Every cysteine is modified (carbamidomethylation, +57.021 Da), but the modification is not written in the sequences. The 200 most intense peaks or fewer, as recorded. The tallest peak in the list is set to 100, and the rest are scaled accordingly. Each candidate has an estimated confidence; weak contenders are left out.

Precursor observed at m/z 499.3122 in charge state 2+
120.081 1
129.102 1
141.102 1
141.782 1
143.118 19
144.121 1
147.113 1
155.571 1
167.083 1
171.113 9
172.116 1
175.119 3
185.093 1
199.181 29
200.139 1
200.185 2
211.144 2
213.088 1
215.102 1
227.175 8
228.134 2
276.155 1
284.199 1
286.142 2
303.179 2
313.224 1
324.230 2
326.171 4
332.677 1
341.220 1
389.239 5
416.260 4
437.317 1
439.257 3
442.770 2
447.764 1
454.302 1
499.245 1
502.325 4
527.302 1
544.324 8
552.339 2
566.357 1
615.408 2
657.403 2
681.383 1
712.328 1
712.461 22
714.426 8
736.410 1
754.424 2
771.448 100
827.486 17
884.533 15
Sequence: LLGGLQLQR
Confidence in the match: 99%
Modified residues: none
Calculated mass: 996.6080 Da
Mass error: +1.8 ppm
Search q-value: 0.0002
Residues whose order the peaks leave open: none
Annotation: 143.118 [int LG-CO] | 144.121 [int LG-CO+i] | 171.113 [int LG] | 172.116 [int LG+i] | 175.119 [y1] | 199.181 [a2] | 200.185 [a2+i] | 227.175 [b2] | 228.134 [int LGG] | 284.199 [b3] | 303.179 [y2] | 313.224 [a4] | 341.220 [b4] | 416.260 [y3] | 442.770 [y8^2] | 454.302 [b5] | 544.324 [y4] | 657.403 [y5] | 714.426 [y6] | 754.424 [y7-NH3] | 771.448 [y7] | 884.533 [y8]

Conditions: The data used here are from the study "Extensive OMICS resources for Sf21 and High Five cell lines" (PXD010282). Species listed for the study: Spodoptera frugiperda and Trichoplusia ni. Sample details: strain: High Five; material: cells; extract: tryptic peptides, high pH reversed-phase prefractionated; method: MaxQuant Andromeda peak list, HCD FTMS. Proteins were proteolysed with trypsin. The peak lists were processed by MaxQuant, which moves fragments of known charge to their 1+ m/z.